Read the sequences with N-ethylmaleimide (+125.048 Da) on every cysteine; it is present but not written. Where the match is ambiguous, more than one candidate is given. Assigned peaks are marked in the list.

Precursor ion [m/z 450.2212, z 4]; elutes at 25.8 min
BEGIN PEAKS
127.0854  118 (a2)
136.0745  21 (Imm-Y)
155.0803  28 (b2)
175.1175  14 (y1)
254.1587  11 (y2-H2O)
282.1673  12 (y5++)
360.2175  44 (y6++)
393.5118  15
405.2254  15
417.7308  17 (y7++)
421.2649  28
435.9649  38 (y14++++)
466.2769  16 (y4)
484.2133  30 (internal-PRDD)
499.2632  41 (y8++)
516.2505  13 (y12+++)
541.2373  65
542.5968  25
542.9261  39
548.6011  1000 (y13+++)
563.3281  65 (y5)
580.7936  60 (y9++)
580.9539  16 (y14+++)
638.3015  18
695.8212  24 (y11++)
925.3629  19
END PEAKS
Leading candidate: GPPRDDYYDRPPPPR (very high)
Modified residues: none
Elemental formula: C80H116N24O24
Monoisotopic mass: 1796.8594 Da
Precursor mass error: -2.1 ppm
Bond coverage: 11 of 14
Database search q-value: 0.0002
Neutral mass: 1796.856 Da

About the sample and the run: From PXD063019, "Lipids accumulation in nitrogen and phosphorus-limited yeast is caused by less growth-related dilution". The study covers Yarrowia lipolytica and Rhodotorula toruloides. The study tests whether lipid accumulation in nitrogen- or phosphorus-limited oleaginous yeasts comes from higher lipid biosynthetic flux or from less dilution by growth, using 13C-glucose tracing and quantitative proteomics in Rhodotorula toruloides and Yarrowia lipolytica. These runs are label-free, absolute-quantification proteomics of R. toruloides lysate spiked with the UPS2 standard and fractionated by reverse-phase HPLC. Conditions of this sample: strain: IFO0880; material: cells; method: label-free data-dependent acquisition, Orbitrap Fusion Lumos. Digest: trypsin. Fragmentation method: HCD.